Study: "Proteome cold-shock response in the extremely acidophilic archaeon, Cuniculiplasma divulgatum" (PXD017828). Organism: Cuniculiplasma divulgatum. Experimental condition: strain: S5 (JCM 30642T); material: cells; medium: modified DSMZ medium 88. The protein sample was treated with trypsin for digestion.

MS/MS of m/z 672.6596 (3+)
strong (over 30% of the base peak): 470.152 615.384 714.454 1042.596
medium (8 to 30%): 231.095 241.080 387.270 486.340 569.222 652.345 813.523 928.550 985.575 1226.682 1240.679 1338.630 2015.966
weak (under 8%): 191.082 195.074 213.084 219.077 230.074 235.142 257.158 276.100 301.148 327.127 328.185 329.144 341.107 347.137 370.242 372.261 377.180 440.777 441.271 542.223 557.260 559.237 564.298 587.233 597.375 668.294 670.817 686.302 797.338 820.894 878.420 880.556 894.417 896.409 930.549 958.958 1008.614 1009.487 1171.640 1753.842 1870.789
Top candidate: VYNLTSVDMVYEDDPKK
Certainty: fairly confident
Alternative assignments: none close
Chemical formula: C89H138N20O31S | Mass error: +0.6 ppm | Backbone bonds with an ion: 6 of 16 | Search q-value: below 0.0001 | Source protein: Uridylate kinase (CSP5_1377, A0A1N5VGW0) | Residues: 138-154 | Organism: Cuniculiplasma divulgatum | Neutral mass: 2014.957 Da | Residues the ladder does not order: L4-S6, V7-V10, Y11-D14, P15-K17
Matched peaks: 235.142 is a2, 372.261 is y3, 377.180 is b3, 894.417 is y7, 958.958 is y16^2+, 1338.630 is y11, 1753.842 is y15, 2015.966 is parent